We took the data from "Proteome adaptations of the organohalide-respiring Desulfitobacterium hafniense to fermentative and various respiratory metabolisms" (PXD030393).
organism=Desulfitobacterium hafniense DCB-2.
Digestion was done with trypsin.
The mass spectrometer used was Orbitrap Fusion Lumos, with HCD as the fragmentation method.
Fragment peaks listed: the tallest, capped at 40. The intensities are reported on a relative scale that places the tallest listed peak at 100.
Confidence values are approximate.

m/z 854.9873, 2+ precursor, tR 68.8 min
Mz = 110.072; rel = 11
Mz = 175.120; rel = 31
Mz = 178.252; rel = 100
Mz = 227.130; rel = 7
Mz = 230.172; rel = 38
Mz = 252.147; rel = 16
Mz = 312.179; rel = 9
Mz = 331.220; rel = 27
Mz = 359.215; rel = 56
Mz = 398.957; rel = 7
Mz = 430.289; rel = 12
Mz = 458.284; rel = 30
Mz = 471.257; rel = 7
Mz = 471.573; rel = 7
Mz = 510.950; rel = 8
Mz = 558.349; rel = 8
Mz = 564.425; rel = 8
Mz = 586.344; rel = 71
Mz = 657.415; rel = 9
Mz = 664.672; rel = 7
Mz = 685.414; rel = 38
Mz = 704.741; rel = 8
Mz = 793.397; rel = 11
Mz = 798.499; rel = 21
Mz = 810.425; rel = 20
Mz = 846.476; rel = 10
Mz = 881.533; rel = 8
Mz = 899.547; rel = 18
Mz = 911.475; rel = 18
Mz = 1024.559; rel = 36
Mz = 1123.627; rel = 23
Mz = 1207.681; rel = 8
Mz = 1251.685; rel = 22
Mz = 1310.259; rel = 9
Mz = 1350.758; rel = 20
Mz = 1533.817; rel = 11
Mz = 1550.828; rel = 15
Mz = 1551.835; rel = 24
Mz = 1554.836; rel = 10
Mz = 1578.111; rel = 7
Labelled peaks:
110.07: immonium H
175.12: y1
230.17: cleaved tag
312.18: y2
331.22: a1
359.22: b1
430.29: a2
458.28: b2
558.35: a3
586.34: b3
657.42: a4
685.41: b4
793.40: y7-NH3
798.50: b5
810.43: y7
846.48: precursor-NH3^2
881.53: b6-H2O
899.55: b6
911.48: y8
1024.56: y9
1123.63: y10
1251.69: y11
1350.76: y12
Ranked matches: {"(tmt)-EVQVITPVNSTHR": 0.99}
Mods: a TMT 6/10/11-plex tag on the N-terminus
Calculated monoisotopic mass: 1707.9471 Da
Intensity explained: 68%
Protein: 4Fe-4S ferredoxin iron-sulfur binding domain protein (Dhaf_2122, B8FS20)
Neutral mass: 1707.960 Da
Order not fixed by the main ion series: P7-T11